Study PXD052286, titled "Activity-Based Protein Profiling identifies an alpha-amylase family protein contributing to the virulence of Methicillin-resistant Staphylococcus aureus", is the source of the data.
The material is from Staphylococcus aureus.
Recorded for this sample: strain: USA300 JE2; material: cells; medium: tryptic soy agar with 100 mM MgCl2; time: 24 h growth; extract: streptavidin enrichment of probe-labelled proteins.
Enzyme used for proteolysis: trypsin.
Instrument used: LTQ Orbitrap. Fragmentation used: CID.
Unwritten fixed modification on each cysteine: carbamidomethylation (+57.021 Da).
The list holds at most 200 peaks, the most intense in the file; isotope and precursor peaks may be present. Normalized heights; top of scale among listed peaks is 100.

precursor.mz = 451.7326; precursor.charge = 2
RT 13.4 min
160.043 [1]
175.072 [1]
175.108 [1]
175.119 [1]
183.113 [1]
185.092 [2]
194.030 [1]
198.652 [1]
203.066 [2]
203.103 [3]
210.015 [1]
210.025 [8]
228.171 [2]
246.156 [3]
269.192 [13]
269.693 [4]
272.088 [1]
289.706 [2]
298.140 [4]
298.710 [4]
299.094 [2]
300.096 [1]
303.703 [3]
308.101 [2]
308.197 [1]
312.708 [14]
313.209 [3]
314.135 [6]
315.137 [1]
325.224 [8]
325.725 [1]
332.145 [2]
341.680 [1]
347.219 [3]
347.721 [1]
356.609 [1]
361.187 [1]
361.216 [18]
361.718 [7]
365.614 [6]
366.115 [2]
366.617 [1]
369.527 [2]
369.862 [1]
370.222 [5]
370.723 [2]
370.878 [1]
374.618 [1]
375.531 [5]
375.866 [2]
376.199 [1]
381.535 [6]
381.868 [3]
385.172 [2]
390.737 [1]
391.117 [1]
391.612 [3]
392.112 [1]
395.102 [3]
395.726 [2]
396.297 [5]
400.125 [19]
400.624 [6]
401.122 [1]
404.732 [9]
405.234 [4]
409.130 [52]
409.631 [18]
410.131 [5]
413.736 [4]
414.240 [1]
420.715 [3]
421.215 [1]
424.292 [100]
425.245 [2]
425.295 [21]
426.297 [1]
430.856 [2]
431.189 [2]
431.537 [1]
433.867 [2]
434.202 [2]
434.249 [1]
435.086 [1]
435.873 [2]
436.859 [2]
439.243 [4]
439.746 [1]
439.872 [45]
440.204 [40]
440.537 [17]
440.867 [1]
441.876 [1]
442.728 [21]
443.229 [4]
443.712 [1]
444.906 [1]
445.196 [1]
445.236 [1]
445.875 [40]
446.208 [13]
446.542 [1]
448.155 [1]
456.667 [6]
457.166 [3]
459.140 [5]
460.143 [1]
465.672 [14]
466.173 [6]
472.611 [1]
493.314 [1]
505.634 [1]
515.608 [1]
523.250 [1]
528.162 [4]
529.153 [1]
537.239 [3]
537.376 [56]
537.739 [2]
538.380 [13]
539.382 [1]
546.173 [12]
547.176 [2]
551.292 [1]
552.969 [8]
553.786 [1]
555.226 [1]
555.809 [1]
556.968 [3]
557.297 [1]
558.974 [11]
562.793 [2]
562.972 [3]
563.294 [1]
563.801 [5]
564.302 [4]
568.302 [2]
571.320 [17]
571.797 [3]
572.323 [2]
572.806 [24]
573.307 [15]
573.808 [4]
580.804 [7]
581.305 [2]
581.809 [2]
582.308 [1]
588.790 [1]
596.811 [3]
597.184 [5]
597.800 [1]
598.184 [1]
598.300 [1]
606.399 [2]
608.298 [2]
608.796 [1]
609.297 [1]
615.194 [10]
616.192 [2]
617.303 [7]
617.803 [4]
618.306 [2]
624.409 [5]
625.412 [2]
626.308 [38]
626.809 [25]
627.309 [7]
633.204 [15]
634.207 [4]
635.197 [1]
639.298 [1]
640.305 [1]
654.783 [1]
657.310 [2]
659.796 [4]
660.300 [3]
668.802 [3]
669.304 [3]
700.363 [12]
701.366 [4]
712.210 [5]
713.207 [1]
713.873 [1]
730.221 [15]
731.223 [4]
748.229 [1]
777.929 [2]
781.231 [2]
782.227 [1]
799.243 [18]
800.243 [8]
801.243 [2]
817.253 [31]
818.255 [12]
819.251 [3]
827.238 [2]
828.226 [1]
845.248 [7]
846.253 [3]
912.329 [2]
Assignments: no ion series assigned
Suggested sequence: no reliable match